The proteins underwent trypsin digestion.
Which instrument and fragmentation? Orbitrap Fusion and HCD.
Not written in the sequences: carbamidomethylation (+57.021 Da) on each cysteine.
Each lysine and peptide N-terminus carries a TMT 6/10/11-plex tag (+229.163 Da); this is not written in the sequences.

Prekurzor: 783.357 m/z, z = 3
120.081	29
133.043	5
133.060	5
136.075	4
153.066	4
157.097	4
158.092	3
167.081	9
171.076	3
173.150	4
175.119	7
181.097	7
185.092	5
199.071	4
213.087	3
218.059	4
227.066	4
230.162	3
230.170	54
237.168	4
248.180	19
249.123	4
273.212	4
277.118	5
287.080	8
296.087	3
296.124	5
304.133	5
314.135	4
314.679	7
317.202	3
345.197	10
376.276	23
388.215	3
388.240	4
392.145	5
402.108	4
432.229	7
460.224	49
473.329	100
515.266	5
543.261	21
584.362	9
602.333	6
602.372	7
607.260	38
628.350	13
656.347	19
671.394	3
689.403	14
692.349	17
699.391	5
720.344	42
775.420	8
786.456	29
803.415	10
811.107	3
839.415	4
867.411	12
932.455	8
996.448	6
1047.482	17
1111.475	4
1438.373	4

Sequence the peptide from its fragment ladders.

The precursor m/z of 783.357 at charge 3+ translates to a neutral mass of 2347.049 Da.

y ladder from the C-terminus, baseline water + proton = 19.018:
y1 376.276: +357.258 = K(+229.16)
y2 473.329: +97.053 = P
y3 602.372: +129.043 = E
y4 689.403: +87.031 = S
y5 786.456: +97.053 = P
Intact peptide (MH+) less the final y ion: 1561.60 = a gap of unknown composition

Series: b; read from: N-terminus; start: a proton (1.007):
b1 345.197: +344.190 = D with the terminal +229.16
b2 460.224: +115.027 = D
b3 607.260: +147.036 = M(+15.99)
b4 720.344: +113.084 = L/I
b5 867.411: +147.067 = F
b6 996.448: +129.037 = E
b7 1111.475: +115.027 = D

Joining the ladders at b 1111.475 and y 786.456: 451.13 = a gap of unknown composition

Sequence with mass gaps: DDM[+15.9949]LFED[gap 451.13]PSEPK. Any L could be I.

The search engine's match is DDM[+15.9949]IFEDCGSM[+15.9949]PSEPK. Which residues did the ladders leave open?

Gap 451.13 -> C[+57.0215]GSM[+15.9949] (451.120)
Peptide mass: 2347.042 Da (calculated).

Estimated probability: 0.99
Labelled peaks: immonium F 120.081, immonium C(cam) 133.043, int. PS-28 157.097, int. PS-18 167.081, int. PS 185.092, int. CG 218.059, tag ion 230.170, y2(2+) 237.168, int. FE-28 249.123, int. FE 277.118, int. PSE-18 296.124, int. PSE 314.135, a1 317.202, b1 345.197, y1 376.276, int. FED 392.145, a2 432.229, b2 460.224, y2 473.329, b3-64 543.261, y3-18 584.362, y3 602.372, b3 607.260, b4-64 656.347, y4-18 671.394, y4 689.403, a4 692.349, b4 720.344, y5 786.456, b5-64 803.415, a5 839.415, b5 867.411, b6-64 932.455, b6 996.448, b7-64 1047.482, b7 1111.475